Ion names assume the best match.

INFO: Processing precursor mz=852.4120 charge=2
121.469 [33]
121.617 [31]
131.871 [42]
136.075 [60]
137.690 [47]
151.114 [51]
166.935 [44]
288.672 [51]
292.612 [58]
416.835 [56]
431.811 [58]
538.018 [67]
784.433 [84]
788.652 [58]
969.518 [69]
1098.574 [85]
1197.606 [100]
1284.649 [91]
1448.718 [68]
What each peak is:
  784.433 y8
  969.518 y11
  1197.606 y13
  1284.649 y14
  136.075 immonium Y
First choice: QQYSPMGGAPASPSVAR
Posterior probability: 90%
Competing matches: none close
Cleavages seen: 4 of 16 | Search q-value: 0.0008

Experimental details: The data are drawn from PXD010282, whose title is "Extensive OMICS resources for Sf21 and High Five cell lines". Species in the dataset: Spodoptera frugiperda and Trichoplusia ni. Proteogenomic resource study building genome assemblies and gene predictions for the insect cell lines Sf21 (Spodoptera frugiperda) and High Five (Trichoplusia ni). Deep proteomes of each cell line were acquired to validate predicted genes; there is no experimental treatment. The sample: strain: High Five; material: cells; extract: tryptic peptides, high pH reversed-phase prefractionated; method: MaxQuant Andromeda peak list, HCD FTMS. Digestion: trypsin. Multiply charged fragments may be listed at their singly charged m/z, since the data were charge-deconvoluted.